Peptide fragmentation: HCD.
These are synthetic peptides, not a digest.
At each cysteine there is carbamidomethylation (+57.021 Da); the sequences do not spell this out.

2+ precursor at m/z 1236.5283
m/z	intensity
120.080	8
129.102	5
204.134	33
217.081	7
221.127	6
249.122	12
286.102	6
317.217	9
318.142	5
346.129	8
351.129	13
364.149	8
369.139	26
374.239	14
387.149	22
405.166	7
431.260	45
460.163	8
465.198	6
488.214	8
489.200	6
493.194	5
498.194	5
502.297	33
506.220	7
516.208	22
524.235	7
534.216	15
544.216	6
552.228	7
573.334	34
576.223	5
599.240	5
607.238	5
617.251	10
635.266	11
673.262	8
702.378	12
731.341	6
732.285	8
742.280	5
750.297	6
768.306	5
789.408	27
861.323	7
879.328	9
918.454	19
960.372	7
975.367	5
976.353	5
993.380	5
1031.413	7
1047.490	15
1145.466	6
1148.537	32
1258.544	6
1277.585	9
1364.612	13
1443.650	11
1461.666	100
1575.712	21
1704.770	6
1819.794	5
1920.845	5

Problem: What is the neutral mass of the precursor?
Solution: The calculation (m/z − 1.00728) × 2 returns 2471.042 Da.

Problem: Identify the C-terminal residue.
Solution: Lysine (K)

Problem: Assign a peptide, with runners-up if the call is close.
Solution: ESSTFTDENPSETEESEAAGGIGK
Conf.: very high, 99%

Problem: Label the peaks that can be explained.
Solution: 120.080 = F immonium, 129.102 = y1-H2O, 204.134 = y2, 217.081 = b2, 221.127 = TF-CO internal, 249.122 = TF internal, 286.102 = b3-H2O, 317.217 = y3, 364.149 = FTD internal, 374.239 = y4, 387.149 = b4-H2O, 431.260 = y5, 460.163 = TDEN internal, 465.198 = TFTD internal, 493.194 = FTDE internal, 502.297 = y6, 524.235 = a5, 534.216 = b5-H2O, 552.228 = b5, 573.334 = y7, 635.266 = b6-H2O, 673.262 = PSETEE internal, 702.378 = y8, 731.341 = y15++, 750.297 = b7-H2O, 768.306 = b7, 789.408 = y9, 879.328 = b8-H2O, 918.454 = y10, 993.380 = b9-H2O, 1047.490 = y11, 1148.537 = y12, 1277.585 = y13, 1364.612 = y14, 1443.650 = y15-H2O, 1461.666 = y15, 1575.712 = y16, 1819.794 = y18

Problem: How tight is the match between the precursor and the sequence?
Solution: Calculated m/z 1236.5303 implies an error of -1.6 ppm.

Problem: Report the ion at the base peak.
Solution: m/z: 1461.666 | Ion: y15 | Description: the last 15 residues (PSETEESEAAGGIGK), charge 1+

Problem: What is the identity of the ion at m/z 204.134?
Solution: The peak at m/z 204.134 belongs to y2, i.e. the last 2 residues (GK), charge 1+.

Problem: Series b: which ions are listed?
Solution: b2, b5 and b7.